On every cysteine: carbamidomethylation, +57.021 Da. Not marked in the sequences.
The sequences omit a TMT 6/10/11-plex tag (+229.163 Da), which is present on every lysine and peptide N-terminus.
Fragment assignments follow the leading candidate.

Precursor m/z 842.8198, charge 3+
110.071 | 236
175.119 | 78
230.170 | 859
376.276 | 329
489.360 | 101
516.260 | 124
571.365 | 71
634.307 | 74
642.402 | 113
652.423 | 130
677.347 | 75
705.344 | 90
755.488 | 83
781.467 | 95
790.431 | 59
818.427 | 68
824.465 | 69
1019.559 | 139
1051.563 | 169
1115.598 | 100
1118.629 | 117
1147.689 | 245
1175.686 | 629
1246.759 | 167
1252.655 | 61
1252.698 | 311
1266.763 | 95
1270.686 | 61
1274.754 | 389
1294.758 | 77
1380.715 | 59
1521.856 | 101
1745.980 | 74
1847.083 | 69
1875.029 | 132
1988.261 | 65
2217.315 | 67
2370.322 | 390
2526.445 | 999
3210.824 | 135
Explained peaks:
376.276  y1 +K
489.360  y2 +L
652.423  y3 +Y
781.467  y4 +E
1252.698  y9
634.307  b4
705.344  b5 +A
818.427  b6 +L
1175.686  b7 +K
1274.754  b8 +V
1745.980  b13
1875.029  b14 +E
1019.559  b15 2+ +Y
677.347  a5
790.431  a6
1147.689  a7
1246.759  a8
2526.445  p
230.170  cleaved tag
Proposed peptides:
  GMSEALKVPSSTVEYLK (confident, 99%)
Chemical formula: C105[13C]12H195N22[15N]3O33S
Calculated mass: 2525.4383 Da
Backbone bonds with an ion: 9 of 16
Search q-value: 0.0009
Protein match: Mth938 domain-containing protein (AAMDC, Q9H7C9)
Measured neutral mass: 2525.438 Da

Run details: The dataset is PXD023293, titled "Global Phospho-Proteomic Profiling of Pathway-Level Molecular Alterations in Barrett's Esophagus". organism=Homo sapiens. Sample conditions: material: esophageal biopsy; multiplexed: Barrett's esophagus, paired adjacent normal and non-Barrett's control biopsies. Protein digestion was performed with trypsin. The mass spectrometer was Q Exactive HF-X. Fragment m/z values are singly charged equivalents where a charge could be assigned, and as recorded otherwise.